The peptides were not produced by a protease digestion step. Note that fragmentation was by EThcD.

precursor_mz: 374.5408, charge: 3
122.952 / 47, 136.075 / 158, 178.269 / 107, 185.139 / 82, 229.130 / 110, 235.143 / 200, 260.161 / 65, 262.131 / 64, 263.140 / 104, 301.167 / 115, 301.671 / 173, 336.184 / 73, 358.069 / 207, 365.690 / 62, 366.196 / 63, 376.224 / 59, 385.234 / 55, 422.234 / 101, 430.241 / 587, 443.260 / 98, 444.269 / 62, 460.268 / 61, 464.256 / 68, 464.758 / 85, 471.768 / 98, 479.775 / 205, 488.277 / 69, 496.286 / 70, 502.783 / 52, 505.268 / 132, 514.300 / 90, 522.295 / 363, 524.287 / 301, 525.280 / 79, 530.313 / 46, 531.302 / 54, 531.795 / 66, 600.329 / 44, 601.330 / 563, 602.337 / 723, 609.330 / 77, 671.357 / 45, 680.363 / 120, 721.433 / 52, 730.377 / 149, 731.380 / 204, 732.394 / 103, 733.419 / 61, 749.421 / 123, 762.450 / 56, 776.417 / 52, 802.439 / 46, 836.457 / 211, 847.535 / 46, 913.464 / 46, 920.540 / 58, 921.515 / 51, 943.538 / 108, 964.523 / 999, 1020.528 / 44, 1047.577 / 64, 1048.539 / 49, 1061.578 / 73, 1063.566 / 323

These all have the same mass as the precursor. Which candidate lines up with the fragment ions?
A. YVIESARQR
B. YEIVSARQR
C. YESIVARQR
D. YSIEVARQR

The answer is A.

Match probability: 0.99
Ion assignments:
| m/z | ion |
|---|---|
| 136.075 | Y immonium |
| 235.143 | a2+ |
| 263.140 | b2+ |
| 301.167 | z5++ |
| 365.690 | z6++ |
| 376.224 | b3+ |
| 422.234 | z7++ |
| 430.241 | y7++ |
| 443.260 | z3+ |
| 444.269 | z3+H+ |
| 471.768 | z8++ |
| 479.775 | y8++ |
| 505.268 | b4+ |
| 514.300 | z4+ |
| 522.295 | c4+ |
| 530.313 | y4+ |
| 600.329 | y5-NH3+ |
| 601.330 | z5+ |
| 602.337 | z5+H+ |
| 609.330 | c5+ |
| 680.363 | c6+ |
| 730.377 | z6+ |
| 731.380 | z6+H+ |
| 836.457 | c7+ |
| 943.538 | z8+H+ |
| 964.523 | c8+ |